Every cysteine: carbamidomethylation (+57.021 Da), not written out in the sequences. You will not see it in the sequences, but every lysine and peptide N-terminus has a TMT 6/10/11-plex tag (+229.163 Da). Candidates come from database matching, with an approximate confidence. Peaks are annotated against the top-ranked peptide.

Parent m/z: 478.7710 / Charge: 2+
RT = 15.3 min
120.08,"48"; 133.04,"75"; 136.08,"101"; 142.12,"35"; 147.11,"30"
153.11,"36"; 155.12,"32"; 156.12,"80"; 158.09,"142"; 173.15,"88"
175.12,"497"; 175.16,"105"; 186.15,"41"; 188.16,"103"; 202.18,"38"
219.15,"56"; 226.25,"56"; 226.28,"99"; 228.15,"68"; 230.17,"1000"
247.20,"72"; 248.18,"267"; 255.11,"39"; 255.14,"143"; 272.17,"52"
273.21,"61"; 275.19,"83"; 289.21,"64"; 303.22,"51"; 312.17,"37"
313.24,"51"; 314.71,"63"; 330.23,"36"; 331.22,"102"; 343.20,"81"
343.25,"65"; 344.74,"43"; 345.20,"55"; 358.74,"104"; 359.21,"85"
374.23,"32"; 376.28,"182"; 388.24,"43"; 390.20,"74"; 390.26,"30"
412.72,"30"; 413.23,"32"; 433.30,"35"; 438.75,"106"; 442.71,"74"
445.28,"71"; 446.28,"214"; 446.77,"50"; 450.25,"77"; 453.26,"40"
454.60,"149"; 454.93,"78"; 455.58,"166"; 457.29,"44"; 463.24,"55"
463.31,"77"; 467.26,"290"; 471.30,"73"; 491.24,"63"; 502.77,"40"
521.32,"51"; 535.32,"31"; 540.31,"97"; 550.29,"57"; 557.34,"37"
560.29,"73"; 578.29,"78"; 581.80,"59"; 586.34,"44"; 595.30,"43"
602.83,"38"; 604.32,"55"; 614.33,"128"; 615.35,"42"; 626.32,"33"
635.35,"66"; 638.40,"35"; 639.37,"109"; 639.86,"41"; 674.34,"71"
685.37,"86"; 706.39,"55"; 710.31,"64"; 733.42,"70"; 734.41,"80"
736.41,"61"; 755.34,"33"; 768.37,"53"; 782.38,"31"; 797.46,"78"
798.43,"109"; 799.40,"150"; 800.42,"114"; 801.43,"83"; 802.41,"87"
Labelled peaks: 158.09 [y1-NH3], 175.12 [y1], 230.17 [whole tag], 255.14 [y2-NH3], 272.17 [y2], 303.22 [a1], 331.22 [b1], 343.20 [y3], 388.24 [b2], 586.34 [a4], 614.33 [b4], 626.32 [y6], 685.37 [b5]
Best hit: TGPEAPR
Reliability: 90%
Modifications: only the fixed ones
Molecular formula: C38[13C]4H70N11[15N]O13
Theoretical neutral mass: 955.5290 Da
Error: -1.6 ppm
Backbone bonds with an ion: 5 of 6
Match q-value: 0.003
Observed mass: 955.527 Da
Stretches of unproven order: P3-E4

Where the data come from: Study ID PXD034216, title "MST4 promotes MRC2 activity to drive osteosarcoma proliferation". Organism of origin: Homo sapiens. Sample conditions: strain: SaOS-2; material: osteosarcoma cells; tmt mix: MST4 overexpression and empty vector control, three replicates each. Proteins were proteolysed with trypsin. Fragmentation: HCD; instrument: Orbitrap Fusion.